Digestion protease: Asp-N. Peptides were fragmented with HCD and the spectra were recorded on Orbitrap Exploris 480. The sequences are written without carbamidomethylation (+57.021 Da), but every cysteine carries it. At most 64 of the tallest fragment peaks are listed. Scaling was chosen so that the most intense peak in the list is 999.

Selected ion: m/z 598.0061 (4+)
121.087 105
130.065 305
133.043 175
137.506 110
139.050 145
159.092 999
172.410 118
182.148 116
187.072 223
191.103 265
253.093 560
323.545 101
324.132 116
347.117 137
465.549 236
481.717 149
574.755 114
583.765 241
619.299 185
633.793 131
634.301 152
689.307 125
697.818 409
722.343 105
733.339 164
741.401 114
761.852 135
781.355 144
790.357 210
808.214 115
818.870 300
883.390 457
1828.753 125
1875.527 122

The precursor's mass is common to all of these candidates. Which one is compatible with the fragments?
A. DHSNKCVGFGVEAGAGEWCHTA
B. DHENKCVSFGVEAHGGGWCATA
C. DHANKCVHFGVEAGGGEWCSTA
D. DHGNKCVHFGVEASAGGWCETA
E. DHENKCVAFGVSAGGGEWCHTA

DHANKCVHFGVEAGGGEWCSTA, candidate C. Matching b and y ions: 2 for A, 3 for B, 13 for C, 2 for D and 3 for E.

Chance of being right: 99%
Ion assignments: [(191.10, "y2"), (689.31, "y19+++"), (253.09, "b2"), (324.13, "b3"), (481.72, "b8++"), (583.77, "b10++"), (697.82, "b12++"), (465.55, "b12+++"), (733.34, "b13++"), (761.85, "b14++"), (790.36, "b15++"), (818.87, "b16++"), (883.39, "b17++"), (574.76, "b10-H2O++"), (781.36, "b15-H2O++"), (187.07, "internal GE"), (347.12, "internal WC"), (133.04, "immonium C(cam)"), (159.09, "immonium W")]